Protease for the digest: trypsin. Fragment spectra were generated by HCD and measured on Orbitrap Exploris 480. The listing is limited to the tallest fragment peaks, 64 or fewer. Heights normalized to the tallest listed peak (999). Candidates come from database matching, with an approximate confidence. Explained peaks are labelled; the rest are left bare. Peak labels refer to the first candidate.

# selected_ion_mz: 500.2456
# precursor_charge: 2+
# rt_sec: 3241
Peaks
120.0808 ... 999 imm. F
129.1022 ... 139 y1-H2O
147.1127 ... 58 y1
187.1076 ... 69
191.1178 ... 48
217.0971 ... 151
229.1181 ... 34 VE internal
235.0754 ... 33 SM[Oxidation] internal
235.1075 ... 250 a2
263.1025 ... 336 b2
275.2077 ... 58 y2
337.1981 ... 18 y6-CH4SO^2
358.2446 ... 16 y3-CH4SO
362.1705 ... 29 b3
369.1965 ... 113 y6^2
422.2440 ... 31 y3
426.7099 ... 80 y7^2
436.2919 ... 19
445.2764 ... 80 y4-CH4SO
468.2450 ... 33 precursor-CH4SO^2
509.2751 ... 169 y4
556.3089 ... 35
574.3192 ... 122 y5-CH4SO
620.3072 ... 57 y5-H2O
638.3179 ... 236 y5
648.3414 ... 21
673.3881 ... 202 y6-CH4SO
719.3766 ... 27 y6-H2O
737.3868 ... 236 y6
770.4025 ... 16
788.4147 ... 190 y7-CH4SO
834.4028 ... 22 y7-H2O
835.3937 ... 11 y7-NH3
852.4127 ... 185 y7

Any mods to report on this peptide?
Yes, it has oxidation on M6.

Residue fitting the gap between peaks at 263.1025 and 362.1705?
Gap of 99.0680 observed, consistent with residue mass 99.0684 for valine (V).

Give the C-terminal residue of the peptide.
Lysine, K.

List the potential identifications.
FDVESM[Oxidation]KK - near certain

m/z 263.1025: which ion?
The peak at m/z 263.1025 is b2: the first 2 residues (FD), charge 1+.